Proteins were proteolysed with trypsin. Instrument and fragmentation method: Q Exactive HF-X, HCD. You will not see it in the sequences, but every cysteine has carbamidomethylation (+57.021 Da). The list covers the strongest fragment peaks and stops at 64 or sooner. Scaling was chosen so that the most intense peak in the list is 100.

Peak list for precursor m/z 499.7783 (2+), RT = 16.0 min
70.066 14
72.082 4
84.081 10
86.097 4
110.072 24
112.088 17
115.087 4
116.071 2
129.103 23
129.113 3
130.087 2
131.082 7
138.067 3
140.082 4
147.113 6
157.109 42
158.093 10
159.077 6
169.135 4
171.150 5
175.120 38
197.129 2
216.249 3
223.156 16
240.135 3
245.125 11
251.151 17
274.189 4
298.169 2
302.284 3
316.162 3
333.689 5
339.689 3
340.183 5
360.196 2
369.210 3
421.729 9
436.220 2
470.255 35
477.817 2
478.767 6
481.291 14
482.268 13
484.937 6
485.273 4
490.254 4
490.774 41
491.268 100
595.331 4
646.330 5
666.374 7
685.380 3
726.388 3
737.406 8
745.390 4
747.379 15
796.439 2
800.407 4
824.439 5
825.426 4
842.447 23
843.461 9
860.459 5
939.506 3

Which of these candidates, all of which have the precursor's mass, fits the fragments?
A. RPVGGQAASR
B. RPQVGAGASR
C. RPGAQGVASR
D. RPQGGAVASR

RPVGGQAASR, choice A.

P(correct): 99%
Peak labels:
y1: 175.120
y7: 646.330
y8: 745.390
y9: 842.447
y9^2+: 421.729
b6: 595.331
b6^2+: 298.169
b7: 666.374
b7^2+: 333.689
b8: 737.406
b8^2+: 369.210
b9: 824.439
y1-H2O: 157.109
y1-NH3: 158.093
y2-NH3: 245.125
y3-NH3: 316.162
y9-NH3: 825.426
b8-H2O^2+: 360.196
a1: 129.113
prec-H2O^2+: 490.774
prec-NH3^2+: 491.268
int. AS-CO: 131.082
int. AS: 159.077
int. PV-CO: 169.135
int. PV: 197.129
immonium P: 70.066
immonium V: 72.082
immonium R-NH3: 112.088